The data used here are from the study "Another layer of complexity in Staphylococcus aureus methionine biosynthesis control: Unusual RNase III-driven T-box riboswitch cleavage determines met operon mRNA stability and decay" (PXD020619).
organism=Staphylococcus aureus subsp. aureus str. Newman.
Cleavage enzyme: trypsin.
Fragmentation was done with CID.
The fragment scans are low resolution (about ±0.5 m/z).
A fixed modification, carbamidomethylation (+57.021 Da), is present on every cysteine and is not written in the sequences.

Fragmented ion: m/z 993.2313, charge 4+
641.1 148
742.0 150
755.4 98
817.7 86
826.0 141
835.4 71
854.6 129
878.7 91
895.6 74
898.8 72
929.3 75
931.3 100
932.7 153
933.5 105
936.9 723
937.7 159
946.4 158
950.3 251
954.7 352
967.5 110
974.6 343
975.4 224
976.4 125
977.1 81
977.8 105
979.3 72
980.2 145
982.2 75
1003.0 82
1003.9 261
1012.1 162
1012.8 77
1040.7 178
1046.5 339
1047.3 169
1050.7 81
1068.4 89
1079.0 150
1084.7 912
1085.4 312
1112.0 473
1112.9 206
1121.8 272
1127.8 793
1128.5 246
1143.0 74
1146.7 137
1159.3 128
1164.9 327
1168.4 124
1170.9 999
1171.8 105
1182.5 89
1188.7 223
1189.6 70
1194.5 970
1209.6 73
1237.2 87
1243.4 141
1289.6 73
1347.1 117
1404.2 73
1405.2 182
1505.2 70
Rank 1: GVSFAEENESLDDQNISIAGHTFIDRPNYQFTNLK
Probability correct: 0.99
PTMs: none
Mass error: +3.6 ppm
Intensity explained: 27%
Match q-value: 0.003
From protein: Sortase A, peptide LPXTG peptidoglycan transferase (srtA, A0A0H3KAK1)
Protein positions: 100-134
Precursor neutral mass: 3968.896 Da
Order not shown by the fragments: G1-E7, E9-L11, Q14-N15, S17-D25, R26-K35
Peak labels: {"y10^2": 641.1, "y7-18": 895.6, "y24^3": 936.9, "b9-17": 946.4, "y25^3 or b18^2": 974.6, "y27^3": 1046.5, "y28^3": 1084.7, "y19^2": 1112.0, "y20^2": 1168.4, "y22^2": 1289.6, "y23^2": 1347.1, "y24^2": 1404.2}